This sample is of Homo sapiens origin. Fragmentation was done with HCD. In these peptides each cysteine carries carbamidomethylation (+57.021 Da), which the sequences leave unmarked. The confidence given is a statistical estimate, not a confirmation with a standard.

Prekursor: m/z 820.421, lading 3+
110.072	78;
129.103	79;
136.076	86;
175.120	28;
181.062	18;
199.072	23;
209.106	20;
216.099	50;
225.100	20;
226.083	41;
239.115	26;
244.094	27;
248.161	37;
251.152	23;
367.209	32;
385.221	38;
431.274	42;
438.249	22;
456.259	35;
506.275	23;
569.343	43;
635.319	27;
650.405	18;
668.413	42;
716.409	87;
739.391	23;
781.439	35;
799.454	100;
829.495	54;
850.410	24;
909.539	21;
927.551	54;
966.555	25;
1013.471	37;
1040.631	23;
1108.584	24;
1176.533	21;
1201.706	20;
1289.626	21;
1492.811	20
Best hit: NEPASHLESAGYYLKMVIAHTK, fairly confident, 90%
Modified residues: none; Chemical formula: C110H171N29O33S; Monoisotopic mass: 2458.2315 Da; Intensity explained: 71%; Backbone bonds with an ion: 9 of 21; Organism: Homo sapiens
Ion assignments:
y2	248.161
y3	385.221
y4	456.259
y5	569.343
y6	668.413
y7	799.454
y8	927.551
y9	1040.631
y20(2+)	1108.584
y20(3+)	739.391
b2	244.094
y1-H2O	129.103
y3-H2O	367.209
y4-H2O	438.249
y6-H2O	650.405
y7-H2O	781.439
y8-H2O	909.539
b2-H2O	226.083
a2	216.099
AH internal	209.106
SH internal	225.100
HT internal	239.115
HL internal	251.152
PASHL internal	506.275
PASHLE internal	635.319
imm. H	110.072
imm. Y	136.076